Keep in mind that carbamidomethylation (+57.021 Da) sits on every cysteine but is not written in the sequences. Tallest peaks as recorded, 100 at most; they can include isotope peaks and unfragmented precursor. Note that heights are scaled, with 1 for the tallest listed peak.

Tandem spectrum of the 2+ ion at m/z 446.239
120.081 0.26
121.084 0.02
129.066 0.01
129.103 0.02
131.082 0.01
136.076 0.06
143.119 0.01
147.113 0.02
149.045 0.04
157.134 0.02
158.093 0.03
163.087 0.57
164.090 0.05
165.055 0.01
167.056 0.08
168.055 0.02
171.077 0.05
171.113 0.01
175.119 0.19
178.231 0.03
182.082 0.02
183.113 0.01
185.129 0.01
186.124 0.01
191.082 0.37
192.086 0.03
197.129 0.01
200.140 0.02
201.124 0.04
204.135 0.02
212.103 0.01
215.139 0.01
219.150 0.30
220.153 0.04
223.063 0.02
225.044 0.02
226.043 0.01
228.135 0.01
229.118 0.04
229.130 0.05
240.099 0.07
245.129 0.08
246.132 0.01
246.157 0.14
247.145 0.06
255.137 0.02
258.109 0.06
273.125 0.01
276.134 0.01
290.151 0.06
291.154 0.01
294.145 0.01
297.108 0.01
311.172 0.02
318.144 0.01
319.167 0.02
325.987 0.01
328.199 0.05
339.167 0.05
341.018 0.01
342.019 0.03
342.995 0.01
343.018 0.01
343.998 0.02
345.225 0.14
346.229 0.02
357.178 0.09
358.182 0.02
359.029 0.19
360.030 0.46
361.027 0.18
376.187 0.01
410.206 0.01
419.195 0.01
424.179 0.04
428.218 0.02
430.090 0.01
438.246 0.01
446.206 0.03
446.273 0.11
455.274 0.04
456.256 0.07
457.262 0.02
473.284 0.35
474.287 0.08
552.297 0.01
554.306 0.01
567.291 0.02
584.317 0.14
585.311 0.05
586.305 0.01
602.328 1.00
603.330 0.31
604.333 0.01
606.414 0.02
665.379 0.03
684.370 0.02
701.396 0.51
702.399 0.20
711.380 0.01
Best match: (carb)-FVEQVAR (probable, 90%)
PTMs: carbamylation on the N-terminus; Chemical formula: C39H62N12O12; Monoisotopic mass: 890.4610 Da; Intensity explained: 68%; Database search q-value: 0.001; Protein's organism: Homo sapiens
Annotation: F immonium (120.081) | F immonium isotope (121.084) | int VA-CO (143.119) | y1-NH3 (158.093) | a1 (163.087) | a1 isotope (164.090) | int VA (171.113) | y1 (175.119) | b1 (191.082) | b1 isotope (192.086) | int QV-CO (200.140) | int VE-CO (201.124) | int QV (228.135) | int VE (229.118) | y2-NH3 (229.130) | int EQ-H2O (240.099) | y2 (246.157) | int EQ (258.109) | b2 (290.151) | b2 isotope (291.154) | y3-NH3 (328.199) | int VEQ-H2O (339.167) | y3 (345.225) | y3 isotope (346.229) | int VEQ (357.178) | int VEQ isotope (358.182) | b3 (419.195) | int EQVA (428.218) | y4-H2O (455.274) | y4-NH3 (456.256) | y4-NH3 isotope (457.262) | y4 (473.284) | y4 isotope (474.287) | y5-H2O (584.317) | y5 (602.328) | y5 isotope (603.330) | y5 2nd isotope (604.333) | y6-NH3 (684.370) | y6 (701.396) | y6 isotope (702.399)

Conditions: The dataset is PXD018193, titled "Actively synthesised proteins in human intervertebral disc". Origin (species): Homo sapiens. Sample conditions: material: annulus fibrosus; clinical group: adolescent idiopathic scoliosis (young, non-degenerated); treatment: ex vivo explant culture with heavy arginine and lysine in hypoxia (1% oxygen); time: 7 days; medium: arginine- and lysine-free alpha-MEM with 10% dialysed FBS, Arg6 and Lys4. Digestion was done with trypsin. Which instrument and fragmentation? Orbitrap Fusion Lumos and HCD.